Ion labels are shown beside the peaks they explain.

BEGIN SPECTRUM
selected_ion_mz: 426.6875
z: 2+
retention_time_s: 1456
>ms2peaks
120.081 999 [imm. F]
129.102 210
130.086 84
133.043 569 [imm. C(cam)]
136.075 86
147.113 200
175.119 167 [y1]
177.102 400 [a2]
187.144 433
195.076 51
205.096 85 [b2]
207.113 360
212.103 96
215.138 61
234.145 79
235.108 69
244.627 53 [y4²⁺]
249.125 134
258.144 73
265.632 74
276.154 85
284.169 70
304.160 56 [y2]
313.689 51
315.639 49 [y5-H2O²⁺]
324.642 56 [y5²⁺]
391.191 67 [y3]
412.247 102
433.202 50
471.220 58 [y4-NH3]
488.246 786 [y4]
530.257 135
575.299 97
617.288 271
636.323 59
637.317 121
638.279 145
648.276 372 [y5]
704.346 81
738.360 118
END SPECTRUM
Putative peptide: GFC(cam)PSER
Assignment confidence: 98%
Modified residues: carbamidomethylation on C3
Bonds covered: 5 of 6
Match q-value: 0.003
Species: Homo sapiens
Measured neutral mass: 851.360 Da
Order not fixed by the main ion series: G1-F2

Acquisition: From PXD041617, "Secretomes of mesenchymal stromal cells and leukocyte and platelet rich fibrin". Sampled organism(s): Homo sapiens. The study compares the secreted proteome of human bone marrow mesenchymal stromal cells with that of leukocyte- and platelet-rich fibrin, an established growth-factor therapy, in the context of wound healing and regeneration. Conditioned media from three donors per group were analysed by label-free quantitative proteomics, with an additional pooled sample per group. Sample conditions: material: L-PRF conditioned medium; extract: conditioned medium, 3 kDa ultrafiltration. Cleavage enzyme: trypsin. Tandem mass spectra were obtained on LTQ Orbitrap Elite by means of HCD fragmentation.